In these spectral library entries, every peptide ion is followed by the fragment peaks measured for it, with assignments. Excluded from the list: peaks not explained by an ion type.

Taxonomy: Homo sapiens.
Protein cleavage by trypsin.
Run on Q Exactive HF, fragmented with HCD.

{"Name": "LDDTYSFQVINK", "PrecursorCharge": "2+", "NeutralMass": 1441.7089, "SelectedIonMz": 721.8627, "msms": [[120.081, 67.6, "F immonium"], [129.102, 98.6, "y1-H2O"], [130.086, 49.1, "y1-NH3"], [136.076, 100.0, "Y immonium"], [147.113, 77.4, "y1"], [201.123, 77.6, "a2"], [229.118, 75.7, "b2"], [261.156, 79.7, "y2"], [314.099, 20.3, "int(DDT-H2O)"], [332.107, 26.1, "int(DDT)"], [344.144, 54.9, "b3"], [363.166, 38.6, "int(SFQ)"], [374.240, 56.4, "y3"], [375.203, 20.0, "int(FQV)"], [427.183, 31.8, "b4-H2O"], [445.193, 28.5, "b4"], [462.234, 33.1, "int(SFQV)"], [473.310, 27.3, "y4"], [748.433, 24.4, "y6"], [835.467, 85.3, "y7"], [998.530, 50.6, "y8"], [1214.606, 20.5, "y10"]]}
Probability correct: 99%

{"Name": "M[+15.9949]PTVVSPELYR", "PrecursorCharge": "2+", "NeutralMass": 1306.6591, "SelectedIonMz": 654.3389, "msms": [[136.076, 53.9, "Y immonium"], [175.119, 53.9, "y1"], [181.097, 54.0, "b2-CH4SO"], [217.101, 14.2, "a2"], [245.095, 46.0, "b2"], [282.145, 11.7, "b3-CH4SO"], [328.133, 20.4, "b3-H2O"], [427.197, 15.2, "b4-H2O"], [622.339, 48.5, "prec-CH4SO(2+)"], [677.363, 44.0, "y5"], [764.392, 81.2, "y6"], [863.462, 100.0, "y7"], [962.529, 59.9, "y8"], [1045.573, 16.2, "y9-H2O"], [1063.579, 40.2, "y9"], [1160.629, 16.7, "y10"]]}
Probability correct: 99%

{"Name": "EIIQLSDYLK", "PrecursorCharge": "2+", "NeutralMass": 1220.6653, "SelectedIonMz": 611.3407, "msms": [[129.102, 52.7, "y1-H2O"], [130.086, 28.6, "y1-NH3"], [136.075, 88.6, "Y immonium"], [147.112, 48.9, "y1"], [215.138, 100.0, "a2"], [225.123, 21.7, "b2-H2O"], [243.133, 41.0, "b2"], [260.196, 16.0, "y2"], [338.206, 10.3, "b3-H2O"], [423.259, 15.0, "y3"], [625.318, 39.6, "y5"], [738.399, 45.2, "y6"], [848.450, 10.9, "y7-H2O"], [849.431, 23.0, "y7-NH3"], [866.459, 31.7, "y7"], [979.548, 42.8, "y8"]]}
Probability correct: 99%